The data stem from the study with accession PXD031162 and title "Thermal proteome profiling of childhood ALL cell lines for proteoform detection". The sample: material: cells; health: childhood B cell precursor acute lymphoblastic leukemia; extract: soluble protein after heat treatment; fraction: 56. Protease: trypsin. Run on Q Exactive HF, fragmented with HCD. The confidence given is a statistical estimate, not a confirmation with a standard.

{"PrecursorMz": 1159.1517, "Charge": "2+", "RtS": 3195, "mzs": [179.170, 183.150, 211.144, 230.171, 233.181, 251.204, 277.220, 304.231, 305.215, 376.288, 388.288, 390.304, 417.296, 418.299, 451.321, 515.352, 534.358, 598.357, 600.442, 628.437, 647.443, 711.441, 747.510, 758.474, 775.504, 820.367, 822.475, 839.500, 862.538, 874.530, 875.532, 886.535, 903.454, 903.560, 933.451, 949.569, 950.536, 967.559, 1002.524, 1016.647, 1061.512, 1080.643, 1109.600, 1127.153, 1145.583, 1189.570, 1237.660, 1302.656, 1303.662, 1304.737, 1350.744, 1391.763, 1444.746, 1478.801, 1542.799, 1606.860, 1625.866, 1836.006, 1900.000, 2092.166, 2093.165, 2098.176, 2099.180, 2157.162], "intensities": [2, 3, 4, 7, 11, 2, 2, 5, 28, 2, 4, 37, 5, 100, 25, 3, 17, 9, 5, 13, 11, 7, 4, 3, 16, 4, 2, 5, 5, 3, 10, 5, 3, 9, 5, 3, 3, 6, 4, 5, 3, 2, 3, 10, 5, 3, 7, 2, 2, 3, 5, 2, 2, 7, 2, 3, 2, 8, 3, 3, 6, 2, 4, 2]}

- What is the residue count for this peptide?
  14 residues.

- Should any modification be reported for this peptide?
  Yes. On the peptide: a TMTpro tag on the N-terminus, carbamidomethylation on C7, oxidation on M13 and a TMTpro tag on K14.

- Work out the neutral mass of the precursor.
  It comes to 2316.289 Da, via (m/z − 1.00728) × 2.

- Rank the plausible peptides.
  [TMTpro]-LPLFSSC[Carbamidomethyl]QIQQLM[Oxidation]K[TMTpro]
Conf.: 99%
Other candidates: none

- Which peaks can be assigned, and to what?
  y1 451.32; y2 598.36; y3 711.44; y4 839.50; y5 967.56; y6 1080.64; y10 1542.80; y13 1900.00; b1 418.30; b2 515.35; b3 628.44; b4 775.50; b5 862.54; b6 949.57; b7 1109.60; b8 1237.66; b9 1350.74; b10 1478.80; b11 1606.86; y2-CH4SO 534.36; y3-CH4SO 647.44; y4-NH3 822.48; y5-CH4SO 903.56; y5-NH3 950.54; y6-CH4SO 1016.65; y8-CH4SO 1304.74; y9-CH4SO 1391.76; y11-CH4SO 1625.87; y13-CH4SO 1836.01; a1 390.30; a3 600.44; a4 747.51; precursor-CH4SO(2+) 1127.15; internal PL-CO 183.15; internal PL 211.14; whole tag 305.22

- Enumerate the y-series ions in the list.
  y1, y2, y3, y4, y5, y6, y10 and y13.